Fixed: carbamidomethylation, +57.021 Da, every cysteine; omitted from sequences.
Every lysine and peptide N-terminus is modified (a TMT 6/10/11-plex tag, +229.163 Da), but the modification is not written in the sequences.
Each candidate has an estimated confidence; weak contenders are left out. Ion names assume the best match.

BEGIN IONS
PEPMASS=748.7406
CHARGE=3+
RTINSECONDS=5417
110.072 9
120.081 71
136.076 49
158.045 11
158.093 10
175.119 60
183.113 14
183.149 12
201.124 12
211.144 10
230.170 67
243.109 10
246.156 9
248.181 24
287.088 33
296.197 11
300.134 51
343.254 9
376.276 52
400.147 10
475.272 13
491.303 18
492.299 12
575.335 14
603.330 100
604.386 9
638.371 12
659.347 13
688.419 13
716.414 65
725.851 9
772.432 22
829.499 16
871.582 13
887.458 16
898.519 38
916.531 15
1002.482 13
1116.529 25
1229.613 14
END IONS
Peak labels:
y1-NH3 158.09
y1 175.12
internal LS-H2O 183.11
internal LS 201.12
tag ion 230.17
internal NQ 243.11
b3 475.27
a4 575.34
b4 603.33
y5 659.35
a5 688.42
b5 716.41
y6 772.43
b6 829.50
y7 887.46
b7-H2O 898.52
b7 916.53
y8 1002.48
y9 1116.53
y10 1229.61
Rank 1: STGQLLSVLNDDINQLER
Confidence: confident
Modified residues: only the fixed ones
Formula: C92[13C]4H163N26[15N]O34
Monoisotopic mass: 2243.1960 Da
Explained intensity: 56%
Bonds covered: 12 of 17
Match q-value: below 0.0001
Measured neutral mass: 2243.200 Da
Order not shown by the fragments: S1-G3, N14-E17

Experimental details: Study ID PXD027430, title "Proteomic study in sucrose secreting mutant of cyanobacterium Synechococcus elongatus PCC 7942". Sample origin: Synechococcus elongatus PCC 7942 = FACHB-805. The sample: strain: PCC 7942. Protease used: trypsin. MS instrument: Q Exactive HF.